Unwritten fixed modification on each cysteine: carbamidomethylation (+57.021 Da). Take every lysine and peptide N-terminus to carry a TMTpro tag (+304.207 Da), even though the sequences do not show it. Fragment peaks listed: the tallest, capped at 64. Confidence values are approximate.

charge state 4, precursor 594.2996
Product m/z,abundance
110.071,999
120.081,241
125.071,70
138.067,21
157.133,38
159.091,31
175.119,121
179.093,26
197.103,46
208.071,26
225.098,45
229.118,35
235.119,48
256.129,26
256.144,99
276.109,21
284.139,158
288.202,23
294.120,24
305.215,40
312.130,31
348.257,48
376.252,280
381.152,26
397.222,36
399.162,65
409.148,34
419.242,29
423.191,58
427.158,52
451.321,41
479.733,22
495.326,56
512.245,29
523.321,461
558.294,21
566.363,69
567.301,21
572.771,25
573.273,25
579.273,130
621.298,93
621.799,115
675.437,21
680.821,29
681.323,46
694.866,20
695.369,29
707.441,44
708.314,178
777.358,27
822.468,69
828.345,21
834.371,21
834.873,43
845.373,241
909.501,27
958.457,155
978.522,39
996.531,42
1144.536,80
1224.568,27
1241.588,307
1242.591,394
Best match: AFAIDSSHPWLHECMIR
How sure: 99%
Formula: C100[13C]7H161N27[15N]2O28S2
Calculated mass: 2373.1683 Da
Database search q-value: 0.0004
Residues the ladder does not order: A3-I4
Fragment ions:
mz,ion
110.071,immonium H
523.321,b_2
1242.591,y_9+i
1241.588,y_9
376.252,b_1
120.081,immonium F
845.373,y_6
708.314,y_5
284.139,internal PW
958.457,y_7
579.273,y_4
175.119,y_1
621.799,y_9^2+i
256.144,internal PW-CO
621.298,y_9^2
1144.536,y_8
566.363,a_3
822.468,b_5
423.191,y_6^2
495.326,a_2
427.158,internal DSSH
235.119,internal HP
348.257,a_1
681.323,y_10-H2O^2+i
197.103,internal SH-CO
225.098,internal SH
707.441,b_4
996.531,b_7
305.215,cleaved tag
978.522,b_7-H2O
397.222,internal PWL
229.118,internal ID
159.091,immonium W
312.130,internal SSH
419.242,y_3
680.821,y_10-H2O^2
909.501,b_6
1224.568,y_9-NH3
573.273,y_8^2+i
572.771,y_8^2
294.120,internal SSH-H2O
288.202,y_2
479.733,y_7^2
558.294,b_8-H2O^2
828.345,y_6-NH3
567.301,b_8^2
834.371,y_13^2

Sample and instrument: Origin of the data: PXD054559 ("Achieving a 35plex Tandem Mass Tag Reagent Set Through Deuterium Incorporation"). Sample source (organism): Homo sapiens. Experimental condition: material: cells. The proteins had been digested by trypsin. MS/MS fragmentation: HCD.